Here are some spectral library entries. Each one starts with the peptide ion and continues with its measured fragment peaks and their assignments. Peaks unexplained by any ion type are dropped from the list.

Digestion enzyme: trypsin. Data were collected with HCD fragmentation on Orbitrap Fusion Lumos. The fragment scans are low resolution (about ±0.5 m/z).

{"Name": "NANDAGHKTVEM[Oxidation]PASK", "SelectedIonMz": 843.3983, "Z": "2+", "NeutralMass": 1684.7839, "masses": [186.07, 234.15, 402.22, 532.27, 652.26, 660.38, 678.17, 751.02, 777.36, 791.34, 808.52, 834.66, 1137.59, 1284.64, 1285.61, 1424.62], "heights": [0.04, 0.03, 0.06, 0.09, 0.03, 0.04, 0.03, 0.03, 0.04, 0.03, 0.03, 1.00, 0.07, 0.03, 0.03, 0.03], "assignment": ["b2", "y2", "y4", "y5-NH3", "a7", "y6-H2O", "y6", "y14²⁺", "y7", "b8-NH3", "b8", "parent-H2O²⁺", "b11", "b12", "b12 isotope", "a14"]}
Match probability: 0.99

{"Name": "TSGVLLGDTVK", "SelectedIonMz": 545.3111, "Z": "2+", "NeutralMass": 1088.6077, "masses": [161.10, 189.08, 228.11, 246.10, 260.20, 317.20, 461.99, 462.93, 519.36, 536.44, 632.36, 633.33, 745.51, 746.55, 901.61, 902.64, 988.66], "heights": [0.22, 0.17, 0.34, 1.00, 0.41, 0.28, 0.81, 0.23, 0.46, 0.37, 0.66, 0.19, 0.99, 0.50, 0.69, 0.28, 0.16], "assignment": ["a2", "b2", "b3-H2O or y2-H2O", "y2 or b3", "y5²⁺", "a4", "y4", "y4 isotope", "y5", "parent-H2O²⁺", "y6", "y6 isotope", "y7", "y7 isotope", "y9", "y9 isotope", "y10"]}
Match probability: 0.99